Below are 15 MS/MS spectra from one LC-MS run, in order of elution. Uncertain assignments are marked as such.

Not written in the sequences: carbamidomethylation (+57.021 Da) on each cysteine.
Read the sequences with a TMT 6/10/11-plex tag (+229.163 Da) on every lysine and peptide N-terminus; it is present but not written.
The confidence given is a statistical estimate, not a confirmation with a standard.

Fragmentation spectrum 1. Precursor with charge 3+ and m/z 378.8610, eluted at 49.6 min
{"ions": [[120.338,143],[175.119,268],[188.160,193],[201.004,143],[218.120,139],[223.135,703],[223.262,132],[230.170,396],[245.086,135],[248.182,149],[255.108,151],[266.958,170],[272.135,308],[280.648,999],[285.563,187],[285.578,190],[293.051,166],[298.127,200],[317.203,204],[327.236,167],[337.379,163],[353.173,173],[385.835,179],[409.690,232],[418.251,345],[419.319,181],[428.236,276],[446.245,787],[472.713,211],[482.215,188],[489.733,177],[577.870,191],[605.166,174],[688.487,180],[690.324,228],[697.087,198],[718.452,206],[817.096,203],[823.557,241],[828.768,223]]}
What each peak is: y1 at 175.119, y3++ at 223.135, y4++ at 280.648, y6++ at 409.690, b1 at 317.203, b2 at 446.245, y2-NH3 at 272.135, b2-H2O at 428.236, a2 at 418.251, whole tag at 230.170
Candidate: SEEDRNR
Chance of being right: 0.65
Measured neutral mass: 1133.561 Da

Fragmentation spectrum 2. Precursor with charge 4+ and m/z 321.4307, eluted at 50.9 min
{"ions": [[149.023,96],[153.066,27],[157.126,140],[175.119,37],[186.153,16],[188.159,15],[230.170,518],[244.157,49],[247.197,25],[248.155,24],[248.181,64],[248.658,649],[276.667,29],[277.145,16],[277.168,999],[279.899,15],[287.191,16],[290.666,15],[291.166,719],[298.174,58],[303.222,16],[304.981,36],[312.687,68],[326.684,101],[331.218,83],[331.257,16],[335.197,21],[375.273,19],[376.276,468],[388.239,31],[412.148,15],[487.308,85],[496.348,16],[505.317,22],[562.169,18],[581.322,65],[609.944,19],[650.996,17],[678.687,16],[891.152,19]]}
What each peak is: none
Candidate: none found
Measured neutral mass: 1281.694 Da

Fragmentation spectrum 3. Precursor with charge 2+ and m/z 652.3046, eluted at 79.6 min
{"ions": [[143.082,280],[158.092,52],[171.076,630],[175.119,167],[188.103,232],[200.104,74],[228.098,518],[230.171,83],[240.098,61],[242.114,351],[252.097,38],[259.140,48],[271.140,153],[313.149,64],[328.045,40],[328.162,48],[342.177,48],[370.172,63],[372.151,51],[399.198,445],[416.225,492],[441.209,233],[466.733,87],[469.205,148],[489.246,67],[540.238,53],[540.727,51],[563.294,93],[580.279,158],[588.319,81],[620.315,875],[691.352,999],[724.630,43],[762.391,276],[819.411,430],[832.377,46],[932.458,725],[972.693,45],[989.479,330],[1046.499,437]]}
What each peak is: none
Candidate: not identified
Measured neutral mass: 1302.595 Da

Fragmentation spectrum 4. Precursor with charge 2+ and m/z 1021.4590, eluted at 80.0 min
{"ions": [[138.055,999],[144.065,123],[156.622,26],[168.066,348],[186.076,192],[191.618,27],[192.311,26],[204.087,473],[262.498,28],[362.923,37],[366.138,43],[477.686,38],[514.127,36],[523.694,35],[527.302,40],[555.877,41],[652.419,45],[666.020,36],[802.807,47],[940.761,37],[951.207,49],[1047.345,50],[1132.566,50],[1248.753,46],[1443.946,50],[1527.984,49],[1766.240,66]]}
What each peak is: none
Candidate: no confident match
Measured neutral mass: 2040.903 Da

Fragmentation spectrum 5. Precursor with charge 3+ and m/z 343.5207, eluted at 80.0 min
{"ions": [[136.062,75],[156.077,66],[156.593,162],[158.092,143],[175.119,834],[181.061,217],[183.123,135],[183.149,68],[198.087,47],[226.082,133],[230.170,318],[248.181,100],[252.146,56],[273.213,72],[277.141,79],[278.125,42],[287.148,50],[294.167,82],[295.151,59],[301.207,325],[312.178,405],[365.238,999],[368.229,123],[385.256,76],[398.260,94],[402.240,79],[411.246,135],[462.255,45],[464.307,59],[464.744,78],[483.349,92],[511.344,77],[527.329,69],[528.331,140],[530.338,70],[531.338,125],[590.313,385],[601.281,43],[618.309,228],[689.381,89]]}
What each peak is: none
Candidate: no peptide assigned
Measured neutral mass: 1027.540 Da

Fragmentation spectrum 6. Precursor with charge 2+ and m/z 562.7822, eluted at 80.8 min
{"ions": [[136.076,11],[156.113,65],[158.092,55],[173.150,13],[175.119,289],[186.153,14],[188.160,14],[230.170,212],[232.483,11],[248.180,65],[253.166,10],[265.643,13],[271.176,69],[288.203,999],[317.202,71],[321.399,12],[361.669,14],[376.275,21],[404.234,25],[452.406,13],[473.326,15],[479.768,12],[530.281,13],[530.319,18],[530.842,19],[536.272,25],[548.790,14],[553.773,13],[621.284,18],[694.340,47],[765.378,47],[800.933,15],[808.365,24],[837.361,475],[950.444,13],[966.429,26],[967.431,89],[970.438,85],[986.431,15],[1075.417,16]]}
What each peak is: y1 at 175.119, y2 at 288.203, y7 at 808.365, b1 at 317.202, b2 at 404.234, b4 at 621.284, b6 at 837.361, b7 at 950.444, y1-NH3 at 158.092, y2-NH3 at 271.176, a3 at 536.272, parent-H2O++ at 553.773, whole tag at 230.170
Candidate: SSCGTDLR
Chance of being right: 0.65
Measured neutral mass: 1123.550 Da

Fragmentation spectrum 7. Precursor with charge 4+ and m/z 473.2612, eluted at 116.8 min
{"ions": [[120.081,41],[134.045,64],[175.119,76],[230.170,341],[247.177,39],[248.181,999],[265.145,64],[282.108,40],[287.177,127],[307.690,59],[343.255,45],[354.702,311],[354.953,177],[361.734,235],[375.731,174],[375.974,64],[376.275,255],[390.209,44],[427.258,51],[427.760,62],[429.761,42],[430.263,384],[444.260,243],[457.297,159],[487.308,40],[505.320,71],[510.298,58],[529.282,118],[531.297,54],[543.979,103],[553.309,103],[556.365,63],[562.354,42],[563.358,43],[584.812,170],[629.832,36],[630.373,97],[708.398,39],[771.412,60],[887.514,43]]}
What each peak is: none
Candidate: unassigned
Measured neutral mass: 1889.016 Da

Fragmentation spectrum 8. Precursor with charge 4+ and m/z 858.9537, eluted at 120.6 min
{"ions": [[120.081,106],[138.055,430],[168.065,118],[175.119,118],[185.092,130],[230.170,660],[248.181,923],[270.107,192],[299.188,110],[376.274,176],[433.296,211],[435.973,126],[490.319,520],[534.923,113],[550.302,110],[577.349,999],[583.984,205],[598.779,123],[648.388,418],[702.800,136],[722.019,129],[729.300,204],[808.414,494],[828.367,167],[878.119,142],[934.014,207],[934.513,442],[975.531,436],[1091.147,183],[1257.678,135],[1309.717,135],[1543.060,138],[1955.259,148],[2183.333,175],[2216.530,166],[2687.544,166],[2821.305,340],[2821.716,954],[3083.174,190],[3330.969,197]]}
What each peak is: none
Candidate: no peptide assigned
Measured neutral mass: 3431.786 Da

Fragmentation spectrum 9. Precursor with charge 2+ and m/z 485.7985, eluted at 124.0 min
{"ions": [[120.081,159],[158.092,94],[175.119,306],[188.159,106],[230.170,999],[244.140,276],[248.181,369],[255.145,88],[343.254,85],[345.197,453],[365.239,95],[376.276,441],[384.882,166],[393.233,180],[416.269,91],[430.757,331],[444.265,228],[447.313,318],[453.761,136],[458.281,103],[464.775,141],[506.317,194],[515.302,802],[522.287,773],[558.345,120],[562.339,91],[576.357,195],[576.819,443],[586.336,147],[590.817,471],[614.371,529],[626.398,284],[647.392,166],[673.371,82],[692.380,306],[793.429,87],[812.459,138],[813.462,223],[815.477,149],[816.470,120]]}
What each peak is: y1 at 175.119, y6 at 626.398, b1 at 345.197, b2 at 458.281, b3 at 515.302, y1-NH3 at 158.092, y2-NH3 at 255.145, whole tag at 230.170
Candidate: DLGLAPR
Chance of being right: 0.35
Other candidates: DLGLPAR [0.10]
Measured neutral mass: 969.582 Da

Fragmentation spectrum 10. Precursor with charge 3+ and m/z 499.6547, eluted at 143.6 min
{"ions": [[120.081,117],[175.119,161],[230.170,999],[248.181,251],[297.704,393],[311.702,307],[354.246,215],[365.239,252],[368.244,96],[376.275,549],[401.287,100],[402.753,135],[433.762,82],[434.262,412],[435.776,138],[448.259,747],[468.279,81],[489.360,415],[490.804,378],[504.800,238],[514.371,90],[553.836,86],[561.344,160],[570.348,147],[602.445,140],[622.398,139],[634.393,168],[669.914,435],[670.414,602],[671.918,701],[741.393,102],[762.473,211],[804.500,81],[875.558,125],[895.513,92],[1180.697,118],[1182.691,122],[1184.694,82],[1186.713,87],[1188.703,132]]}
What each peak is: y1 at 376.275, y2 at 489.360, y3 at 602.445, y5 at 875.558, b3 at 622.398, b3++ at 311.702, b5 at 895.513, b5++ at 448.259, b6++ at 504.800, b7++ at 561.344, whole tag at 230.170
Candidate: HRVWSLLK
Chance of being right: 0.55
Measured neutral mass: 1495.942 Da

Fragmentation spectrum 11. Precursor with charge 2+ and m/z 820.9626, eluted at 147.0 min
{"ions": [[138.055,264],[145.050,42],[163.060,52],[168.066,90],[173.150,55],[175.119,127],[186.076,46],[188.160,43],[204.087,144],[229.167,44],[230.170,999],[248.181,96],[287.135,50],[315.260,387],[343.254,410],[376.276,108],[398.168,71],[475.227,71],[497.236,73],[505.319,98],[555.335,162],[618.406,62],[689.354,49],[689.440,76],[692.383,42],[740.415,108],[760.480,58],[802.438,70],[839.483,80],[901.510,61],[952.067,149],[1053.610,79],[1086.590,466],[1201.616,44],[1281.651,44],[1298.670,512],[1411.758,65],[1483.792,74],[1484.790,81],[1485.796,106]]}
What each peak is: none
Candidate: unknown
Measured neutral mass: 1639.911 Da

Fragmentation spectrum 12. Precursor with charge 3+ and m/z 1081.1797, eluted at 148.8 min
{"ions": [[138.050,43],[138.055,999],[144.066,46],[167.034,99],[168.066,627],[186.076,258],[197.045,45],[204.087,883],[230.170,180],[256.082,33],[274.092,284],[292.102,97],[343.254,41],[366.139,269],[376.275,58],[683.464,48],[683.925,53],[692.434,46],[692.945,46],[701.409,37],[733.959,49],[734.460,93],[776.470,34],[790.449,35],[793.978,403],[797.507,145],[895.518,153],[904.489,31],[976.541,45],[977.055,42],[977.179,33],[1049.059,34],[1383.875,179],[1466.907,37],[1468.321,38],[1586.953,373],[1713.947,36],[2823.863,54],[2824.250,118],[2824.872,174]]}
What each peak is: none
Candidate: no confident match
Measured neutral mass: 3240.517 Da

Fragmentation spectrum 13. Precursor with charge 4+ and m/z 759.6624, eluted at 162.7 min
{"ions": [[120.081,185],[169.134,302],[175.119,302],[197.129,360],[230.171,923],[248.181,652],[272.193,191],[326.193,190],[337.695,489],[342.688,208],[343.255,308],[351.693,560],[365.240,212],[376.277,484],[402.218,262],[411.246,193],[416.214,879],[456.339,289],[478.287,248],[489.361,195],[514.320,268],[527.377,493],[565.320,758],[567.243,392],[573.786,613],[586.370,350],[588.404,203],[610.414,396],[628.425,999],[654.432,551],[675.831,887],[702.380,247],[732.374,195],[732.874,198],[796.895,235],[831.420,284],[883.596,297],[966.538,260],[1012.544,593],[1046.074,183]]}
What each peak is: none
Candidate: not identified
Measured neutral mass: 3034.620 Da

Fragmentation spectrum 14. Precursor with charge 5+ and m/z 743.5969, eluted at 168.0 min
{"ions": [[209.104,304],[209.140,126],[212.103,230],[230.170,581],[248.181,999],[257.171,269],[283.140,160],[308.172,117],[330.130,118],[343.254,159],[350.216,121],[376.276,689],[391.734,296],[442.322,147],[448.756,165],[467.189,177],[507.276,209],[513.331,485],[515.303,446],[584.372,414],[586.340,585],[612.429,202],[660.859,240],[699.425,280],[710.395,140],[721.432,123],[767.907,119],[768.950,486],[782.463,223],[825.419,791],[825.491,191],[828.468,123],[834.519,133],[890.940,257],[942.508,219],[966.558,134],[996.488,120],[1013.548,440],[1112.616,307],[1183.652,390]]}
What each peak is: none
Candidate: not identified
Measured neutral mass: 3712.948 Da

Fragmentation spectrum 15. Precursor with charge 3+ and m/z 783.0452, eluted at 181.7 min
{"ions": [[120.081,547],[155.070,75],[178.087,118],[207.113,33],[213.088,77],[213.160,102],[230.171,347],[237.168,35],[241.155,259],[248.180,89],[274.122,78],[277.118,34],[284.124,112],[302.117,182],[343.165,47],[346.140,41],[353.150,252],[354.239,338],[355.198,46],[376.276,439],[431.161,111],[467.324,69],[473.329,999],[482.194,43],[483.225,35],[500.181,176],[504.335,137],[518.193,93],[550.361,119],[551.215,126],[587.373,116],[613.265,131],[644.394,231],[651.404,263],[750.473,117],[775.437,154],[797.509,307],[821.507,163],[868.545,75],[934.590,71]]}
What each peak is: none
Candidate: no reliable match
Measured neutral mass: 2346.114 Da

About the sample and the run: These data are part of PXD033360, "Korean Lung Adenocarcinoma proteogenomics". The sample was obtained from Homo sapiens. Sample details: material: lung tissue; clinical group: never-smoker lung adenocarcinoma without EGFR or ALK alteration; extract: tryptic peptides, high-pH reversed-phase fraction, global proteome; fraction: 17. The digest was prepared with trypsin. Spectra were acquired by HCD fragmentation; the instrument was Q Exactive.